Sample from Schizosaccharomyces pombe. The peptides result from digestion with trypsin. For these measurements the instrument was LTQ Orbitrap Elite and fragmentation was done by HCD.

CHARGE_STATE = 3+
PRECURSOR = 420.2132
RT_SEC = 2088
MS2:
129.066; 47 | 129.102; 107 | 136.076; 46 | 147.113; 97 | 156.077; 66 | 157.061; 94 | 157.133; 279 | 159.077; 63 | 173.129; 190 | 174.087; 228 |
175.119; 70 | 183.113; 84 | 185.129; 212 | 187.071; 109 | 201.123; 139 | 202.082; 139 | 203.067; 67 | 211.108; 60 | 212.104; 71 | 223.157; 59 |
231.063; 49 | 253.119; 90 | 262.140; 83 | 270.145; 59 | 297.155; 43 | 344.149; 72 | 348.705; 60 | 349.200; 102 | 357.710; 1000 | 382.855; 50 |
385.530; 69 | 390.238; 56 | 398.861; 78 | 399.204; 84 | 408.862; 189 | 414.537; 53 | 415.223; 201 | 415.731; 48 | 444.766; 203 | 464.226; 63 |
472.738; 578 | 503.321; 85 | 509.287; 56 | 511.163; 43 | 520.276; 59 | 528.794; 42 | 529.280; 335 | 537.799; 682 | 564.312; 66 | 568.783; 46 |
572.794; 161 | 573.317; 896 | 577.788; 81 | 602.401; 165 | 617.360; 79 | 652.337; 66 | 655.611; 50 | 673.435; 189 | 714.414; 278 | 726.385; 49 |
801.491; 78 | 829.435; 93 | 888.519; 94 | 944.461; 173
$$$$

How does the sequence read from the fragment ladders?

At charge 3+, a precursor m/z of 420.2132 gives a neutral mass of 1257.618 Da.

With water plus a proton (19.018) as the starting point, the y ladder from the C-terminus reads:
y1 147.113: +128.095 = K
y2 262.140: +115.027 = D
y3 390.238: +128.098 = K
y4 503.321: +113.083 = L/I
y5 617.360: +114.039 = N
y6 714.414: +97.054 = P
y7 829.435: +115.021 = D
y8 944.461: +115.026 = D
Last y ion to whole peptide (MH+): 314.16 = possibly K + W

From these steps alone: <gap 314.16>DDPNLKDK. Leu and Ile weigh the same, so both are written L.

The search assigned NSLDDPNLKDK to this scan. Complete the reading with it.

NSL accounts for the 314.16 gap (calc. 314.159).
The whole peptide comes to 1257.620 Da, against 1257.618 measured.

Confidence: confident, 99%
Ion assignments: 357.710 [y6++], 472.738 [y8++], 529.280 [y9++], 714.414 [y6], 174.087 [a2], 415.223 [y7++], 173.129 [int(SL-CO)], 944.461 [y8], 572.794 [y10++], 201.123 [int(SL)], 202.082 [b2], 129.102 [y1-H2O], 349.200 [y6-NH3++], 147.113 [y1], 829.435 [y7], 503.321 [y4], 183.113 [int(SL-H2O)], 262.140 [y2], 617.360 [y5], 212.104 [int(PN)], 203.067 [int(DD-CO)], 464.226 [y8-NH3++], 348.705 [y6-H2O++], 520.276 [y9-H2O++], 390.238 [y3], 414.537 [p-NH3+++], 231.063 [int(DD)], 297.155 [b3-H2O]